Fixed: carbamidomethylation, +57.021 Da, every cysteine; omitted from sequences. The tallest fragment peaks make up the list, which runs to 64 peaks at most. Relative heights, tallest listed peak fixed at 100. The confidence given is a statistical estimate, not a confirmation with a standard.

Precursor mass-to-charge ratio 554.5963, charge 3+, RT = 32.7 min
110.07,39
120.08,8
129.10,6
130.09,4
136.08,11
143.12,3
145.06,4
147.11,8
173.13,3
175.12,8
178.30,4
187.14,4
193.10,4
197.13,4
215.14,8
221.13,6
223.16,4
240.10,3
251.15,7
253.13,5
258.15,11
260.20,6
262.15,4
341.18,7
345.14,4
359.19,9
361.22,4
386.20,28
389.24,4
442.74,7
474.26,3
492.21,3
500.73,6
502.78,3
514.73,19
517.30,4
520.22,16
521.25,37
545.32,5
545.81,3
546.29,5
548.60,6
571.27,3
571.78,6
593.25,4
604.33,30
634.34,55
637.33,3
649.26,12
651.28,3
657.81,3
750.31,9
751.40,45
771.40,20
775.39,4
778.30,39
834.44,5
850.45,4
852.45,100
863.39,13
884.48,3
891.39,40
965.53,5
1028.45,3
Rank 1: (+27.99)-RYGDEELHLCVSR
Confidence in the match: medium, 65%
Runners-up: none close
Observed mass: 1660.767 Da
Interpreted peaks:
110.07,39 [imm H]
120.08,8 [?]
129.10,6 [?]
130.09,4 [?]
136.08,11 [imm Y]
143.12,3 [?]
145.06,4 [?]
147.11,8 [?]
173.13,3 [?]
175.12,8 [y1]
178.30,4 [?]
187.14,4 [?]
193.10,4 [?]
197.13,4 [?]
215.14,8 [?]
221.13,6 [?]
223.16,4 [internal LH-CO]
240.10,3 [?]
251.15,7 [internal LH]
253.13,5 [?]
258.15,11 [?]
260.20,6 [?]
262.15,4 [y2]
341.18,7 [?]
345.14,4 [?]
359.19,9 [?]
361.22,4 [y3]
386.20,28 [y6^2+]
389.24,4 [?]
442.74,7 [y7^2+]
474.26,3 [?]
492.21,3 [?]
500.73,6 [?]
502.78,3 [?]
514.73,19 [b8^2+]
517.30,4 [?]
520.22,16 [b4]
521.25,37 [y4]
545.32,5 [?]
545.81,3 [?]
546.29,5 [?]
548.60,6 [precursor-H2O^3+]
571.27,3 [b9^2+]
571.78,6 [y9^2+]
593.25,4 [?]
604.33,30 [?]
634.34,55 [y5]
637.33,3 [?]
649.26,12 [b5]
651.28,3 [b10^2+]
657.81,3 [y11^2+]
750.31,9 [a6]
751.40,45 [?]
771.40,20 [y6]
775.39,4 [?]
778.30,39 [b6]
834.44,5 [?]
850.45,4 [?]
852.45,100 [?]
863.39,13 [a7]
884.48,3 [y7]
891.39,40 [b7]
965.53,5 [?]
1028.45,3 [b8]

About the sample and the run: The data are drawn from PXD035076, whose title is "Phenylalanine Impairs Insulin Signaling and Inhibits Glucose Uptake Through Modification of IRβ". Taxonomy: Homo sapiens. Sample conditions: strain: HepG2; material: cells; genotype: ectopic expression of FLAG-tagged insulin receptor; extract: anti-FLAG immunoprecipitation of insulin receptor, on-bead trypsin digest. The protein sample was treated with trypsin for digestion. Measured on Orbitrap Fusion Lumos (HCD).